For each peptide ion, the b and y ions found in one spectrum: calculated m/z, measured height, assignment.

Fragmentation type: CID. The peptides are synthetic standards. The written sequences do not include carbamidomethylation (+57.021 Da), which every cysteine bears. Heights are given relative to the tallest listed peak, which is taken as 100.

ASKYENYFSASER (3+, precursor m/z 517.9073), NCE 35
152.584 1 y2++
159.076 1 b2
175.119 1 y1
196.100 1 y3++
225.621 1 b4++
231.619 1 y4++
275.135 8 y5++
287.171 4 b3
290.142 1 b5++
304.162 3 y2
347.164 2 b6++
348.669 23 y6++
391.194 23 y3
428.695 23 b7++
430.201 5 y7++
450.235 1 b4
462.231 30 y4
487.222 2 y8++
502.230 54 b8++
545.746 7 b9++
549.263 100 y5
551.744 2 y9++
579.277 3 b5
581.264 8 b10++
624.780 3 b11++
633.275 2 y10++
689.302 2 b12++
693.320 8 b6
696.331 28 y6
697.323 13 y11++
740.839 1 y12++
856.384 22 b7
859.394 2 y7
973.437 1 y8
1003.452 5 b8
1090.484 1 b9
1102.480 1 y9

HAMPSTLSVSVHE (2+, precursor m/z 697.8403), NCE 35
209.103 12 b2
285.119 12 y2
313.142 1 b6++
329.164 1 y6++
340.144 15 b3
384.188 2 y3
413.200 1 b8++
436.230 1 y8++
437.197 1 b4
471.220 8 y4
479.746 1 y9++
506.250 1 b10++
524.229 1 b5
528.272 3 y10++
555.784 1 b11++
570.288 5 y5
593.792 6 y11++
624.314 28 b12++
625.276 2 b6
629.311 1 y12++
657.320 11 y6
738.360 6 b7
770.404 2 y7
825.392 4 b8
871.452 2 y8
924.461 7 b9
958.484 3 y9
1011.493 4 b10
1055.537 100 y10
1110.561 27 b11
1186.577 47 y11
1247.620 1 b12
1257.614 10 y12

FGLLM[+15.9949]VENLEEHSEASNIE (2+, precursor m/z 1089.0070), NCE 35
318.181 1 b3
375.187 1 y3
431.265 1 b4
462.219 2 y4
533.257 2 y5
578.301 1 b5
629.283 1 y11++
662.299 1 y6
677.369 2 b6
686.305 1 y12++
749.331 2 y7
758.361 1 b13++
800.360 1 y14++
806.412 3 b7
822.882 5 b14++
858.401 13 b15++
886.390 3 y8
901.917 8 b16++
920.455 2 b8
930.420 1 y16++
958.938 37 b17++
986.962 1 y17++
1015.433 100 y9
1015.473 100 y18++
1015.480 100 b18++
1033.539 5 b9
1144.475 6 y10
1162.581 3 b10
1257.559 1 y11
1291.624 2 b11
1371.602 4 y12
1428.683 3 b12
1500.645 4 y13
1515.715 2 b13
1599.713 3 y14
1644.757 12 b14
1715.795 13 b15
1746.749 2 y15
1802.827 6 b16
1916.870 1 b17

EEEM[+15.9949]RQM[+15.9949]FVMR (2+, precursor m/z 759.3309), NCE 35
259.092 3 b2
306.159 8 y2
346.139 2 b5++
388.135 5 b3
405.228 5 y3
410.169 1 b6++
414.199 3 y6++
492.249 2 y7++
535.170 7 b4
552.296 8 y4
557.221 15 b8++
565.767 98 y8++
630.288 100 y9++
672.275 9 b10++
691.272 4 b5
699.332 18 y5
819.330 6 b6
827.390 14 y6
966.366 5 b7
1113.434 8 b8
1130.527 3 y8
1212.502 4 b9
1343.543 7 b10